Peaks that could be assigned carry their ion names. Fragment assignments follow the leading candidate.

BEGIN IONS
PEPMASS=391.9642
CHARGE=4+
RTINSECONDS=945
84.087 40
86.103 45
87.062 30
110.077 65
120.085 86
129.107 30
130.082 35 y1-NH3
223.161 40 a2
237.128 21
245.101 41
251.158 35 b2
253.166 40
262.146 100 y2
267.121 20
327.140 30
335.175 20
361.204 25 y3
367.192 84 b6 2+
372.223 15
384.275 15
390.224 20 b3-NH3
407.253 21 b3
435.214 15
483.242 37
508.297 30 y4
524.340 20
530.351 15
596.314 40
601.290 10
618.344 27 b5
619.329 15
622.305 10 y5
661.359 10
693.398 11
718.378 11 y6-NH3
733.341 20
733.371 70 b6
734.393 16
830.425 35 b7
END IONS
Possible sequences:
1. HLRPNDPLNFVDK: firm, 99%
Formula: C70H109N21O20 | Share of listed intensity explained: 43% | Backbone bonds with an ion: 9 of 12 | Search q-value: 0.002 | Protein match: Acetyl-coenzyme A carboxylase carboxyl transferase subunit beta (accD, A0ABD6QZ37) | Protein's organism: Helicobacter pylori

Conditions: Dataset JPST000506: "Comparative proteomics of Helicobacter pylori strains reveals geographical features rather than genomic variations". Protein digestion was performed with trypsin.